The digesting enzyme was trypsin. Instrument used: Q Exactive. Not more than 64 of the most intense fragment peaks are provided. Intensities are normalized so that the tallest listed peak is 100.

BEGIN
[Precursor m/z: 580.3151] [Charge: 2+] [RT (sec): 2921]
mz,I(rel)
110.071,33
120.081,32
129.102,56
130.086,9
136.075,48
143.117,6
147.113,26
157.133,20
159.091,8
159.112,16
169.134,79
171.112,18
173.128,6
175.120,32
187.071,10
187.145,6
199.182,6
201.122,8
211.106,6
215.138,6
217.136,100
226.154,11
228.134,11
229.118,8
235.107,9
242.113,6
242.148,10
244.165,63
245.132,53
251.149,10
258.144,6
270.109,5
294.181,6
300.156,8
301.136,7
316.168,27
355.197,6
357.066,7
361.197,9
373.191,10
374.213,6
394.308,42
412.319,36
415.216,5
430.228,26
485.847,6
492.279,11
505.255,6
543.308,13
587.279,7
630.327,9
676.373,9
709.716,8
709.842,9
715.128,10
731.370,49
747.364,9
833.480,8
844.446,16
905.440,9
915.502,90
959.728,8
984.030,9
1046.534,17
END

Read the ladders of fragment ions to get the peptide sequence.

The 2+ precursor ion, m/z 580.3151, has neutral mass 1158.616 Da.

In the y series, reading runs from the C-terminus and begins at water plus a proton (19.018):
y1 147.113: +128.095 = K
y2 244.165: +97.052 = P
y(n) 430.228: +186.063 = a mass that would fit W, or A + D, or E + G
y(n) 543.308: +113.080 = L/I
y(n) 731.370: +188.062 = a mass that would fit G + M, or S + T
y(n) 844.446: +113.076 = L/I
y(n) 915.502: +71.056 = A
y(n) 1046.534: +131.032 = M
Beyond the last y ion, up to the whole peptide (MH+): 113.09 = L/I

The b series is read from the N-terminus and starts from a proton (1.007):
b2 245.132: +244.125 = a mass that would fit F + P, or L/I + M
b3 316.168: +71.036 = A

These singly charged ions give only part of the sequence: LMAL[188.062]L[186.063]PK. L = Leu or Ile.

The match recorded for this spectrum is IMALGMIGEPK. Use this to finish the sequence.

Gap 188.062 -> GM (188.062)
Gap 186.063 -> GE (186.064)
Whole peptide: calculated 1158.614 Da, measured 1158.616.

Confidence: firm
Explained peaks: 217.136 a2, 915.502 y9, 244.165 y2, 129.102 y1-H2O, 245.132 b2, 731.370 y7, 316.168 b3, 147.113 y1, 430.228 y4, 171.112 internal-LG, 1046.534 y10, 844.446 y8, 543.308 y5, 226.154 y2-H2O, 242.148 internal-ALG, 373.191 internal-MALG, 187.071 internal-GE, 130.086 y1-NH3, 300.156 internal-IGE, 355.197 y3-H2O, 143.117 internal-LG-CO